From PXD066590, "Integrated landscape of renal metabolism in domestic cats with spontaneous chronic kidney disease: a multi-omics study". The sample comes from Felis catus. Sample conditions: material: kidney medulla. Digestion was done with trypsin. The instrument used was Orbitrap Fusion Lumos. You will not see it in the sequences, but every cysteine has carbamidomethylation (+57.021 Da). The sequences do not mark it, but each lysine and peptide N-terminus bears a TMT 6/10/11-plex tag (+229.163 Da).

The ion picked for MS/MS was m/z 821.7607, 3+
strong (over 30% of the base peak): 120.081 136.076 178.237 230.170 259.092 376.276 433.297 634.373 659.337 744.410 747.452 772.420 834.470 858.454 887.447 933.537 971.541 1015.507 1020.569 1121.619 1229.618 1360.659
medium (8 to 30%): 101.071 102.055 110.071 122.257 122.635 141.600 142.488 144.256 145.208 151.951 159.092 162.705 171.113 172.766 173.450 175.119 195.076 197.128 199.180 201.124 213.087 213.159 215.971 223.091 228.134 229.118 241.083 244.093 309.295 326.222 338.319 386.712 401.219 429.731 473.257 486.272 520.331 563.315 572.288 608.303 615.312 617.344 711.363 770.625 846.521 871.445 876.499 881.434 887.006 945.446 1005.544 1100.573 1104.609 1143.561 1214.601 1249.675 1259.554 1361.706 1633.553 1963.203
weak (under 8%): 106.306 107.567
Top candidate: ENWLDQQAQTSVSALTSSLR
Assignment confidence: 0.99
Formula: C102[13C]4H172N29[15N]O37; Calculated mass: 2462.2604 Da; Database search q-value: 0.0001; Protein: Sex hormone-binding globulin (SHBG, A0ABI8A7Z9); Position in protein: 188-207; Protein's organism: Felis catus; Order not fixed by the main ion series: E1-N2, S13-L15, T16-L19
Ion assignments:
Imm-Q	101.071
Imm-E	102.055
Imm-W	159.092
y1	175.119
intact tag	230.170
b2	473.257
y5	563.315
b3	659.337
b4	772.420
y8	834.470
b5	887.447
y9	933.537
b6	1015.507
y10	1020.569
y11	1121.619
b7	1143.561
b8	1214.601
y12	1249.675